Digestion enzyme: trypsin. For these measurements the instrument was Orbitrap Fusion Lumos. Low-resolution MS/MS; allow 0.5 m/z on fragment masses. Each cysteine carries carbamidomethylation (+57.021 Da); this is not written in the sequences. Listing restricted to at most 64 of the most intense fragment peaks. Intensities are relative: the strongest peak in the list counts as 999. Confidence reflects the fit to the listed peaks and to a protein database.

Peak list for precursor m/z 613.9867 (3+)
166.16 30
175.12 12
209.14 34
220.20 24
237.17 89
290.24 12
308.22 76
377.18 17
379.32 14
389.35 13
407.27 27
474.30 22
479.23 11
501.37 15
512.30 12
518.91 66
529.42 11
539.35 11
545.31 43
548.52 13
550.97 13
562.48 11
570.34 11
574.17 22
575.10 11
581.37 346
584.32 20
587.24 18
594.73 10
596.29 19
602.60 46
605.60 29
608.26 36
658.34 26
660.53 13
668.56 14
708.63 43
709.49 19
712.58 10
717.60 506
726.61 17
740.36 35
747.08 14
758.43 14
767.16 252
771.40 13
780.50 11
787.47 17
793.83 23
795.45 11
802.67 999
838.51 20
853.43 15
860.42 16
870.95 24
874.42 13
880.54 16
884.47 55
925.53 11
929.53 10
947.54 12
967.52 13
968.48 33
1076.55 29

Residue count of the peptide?
17 residues long.

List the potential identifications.
VHAVPNADRYGAAETIR
How sure: 99%
Not ruled out: none

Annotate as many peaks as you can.
209.14 (a2+) | 237.17 (b2+) | 308.22 (b3+) | 407.27 (b4+) | 518.91 (y9++) | 581.37 (y16+++) | 608.26 (p-H2O+++) | 708.63 (y13-H2O++) | 717.60 (y13++ or y7+) | 767.16 (y14++) | 802.67 (y15++) | 870.95 (y16++)

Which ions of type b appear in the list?
b2, b3 and b4.

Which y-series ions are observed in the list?
y9, y14, y15 and y16.